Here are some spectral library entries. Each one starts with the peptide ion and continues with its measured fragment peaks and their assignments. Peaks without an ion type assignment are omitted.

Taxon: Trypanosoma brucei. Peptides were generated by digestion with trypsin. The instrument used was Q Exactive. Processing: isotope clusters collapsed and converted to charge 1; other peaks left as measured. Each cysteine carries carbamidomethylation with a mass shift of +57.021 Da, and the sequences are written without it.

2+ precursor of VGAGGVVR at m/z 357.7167
  101.072  3 = int(GA-CO)
  112.088  1 = immonium R-NH3
  129.066  3 = int(GA)
  129.103  13 = a2
  157.097  24 = b2
  158.093  1 = y1-NH3
  175.119  16 = y1
  214.119  2 = int(GGV)
  228.134  2 = b3
  243.111  1 = int(GAGG)
  257.161  6 = y2-NH3
  274.188  3 = y2
  285.157  2 = b4
  313.190  1 = int(GGVV)
  314.183  3 = a5
  342.177  3 = b5
  373.258  2 = y3
  413.249  2 = y4-NH3
  430.278  9 = y4
  487.300  32 = y5
  558.337  31 = y6
  598.332  3 = y7-NH3
  615.358  100 = y7
Conf.: 99%

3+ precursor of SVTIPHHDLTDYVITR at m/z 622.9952
  110.072  56 = immonium H
  136.076  51 = immonium Y
  159.113  90 = a2
  175.119  57 = y1
  187.108  34 = b2
  270.146  17 = b3-H2O
  288.157  12 = b3
  651.382  17 = y5
  685.348  16 = y11++
  980.534  13 = y8
  1095.567  22 = y9
  1232.628  74 = y10
  1466.741  100 = y12
Conf.: 99%

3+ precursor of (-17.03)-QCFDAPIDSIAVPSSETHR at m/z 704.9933
  120.081  31 = immonium F
  171.113  4 = int(AV)
  173.129  5 = int(SI-CO)
  175.119  6 = y1
  183.149  10 = int(PI-CO)
  201.124  4 = int(SI)
  211.144  5 = int(PI)
  244.075  11 = a2
  263.103  6 = int(FD)
  272.070  36 = b2
  326.171  16 = int(PID)
  334.141  4 = int(FDA)
  391.144  3 = a3
  397.206  3 = int(DAPI)
  413.203  9 = int(PIDS)
  419.137  9 = b3
  526.289  3 = int(PIDSI)
  534.165  19 = b4
  597.326  13 = int(PIDSIA)
  754.890  6 = y14++
  813.385  100 = y7
  912.456  17 = y8
  983.491  27 = y9
  1298.632  7 = y12
Conf.: 99%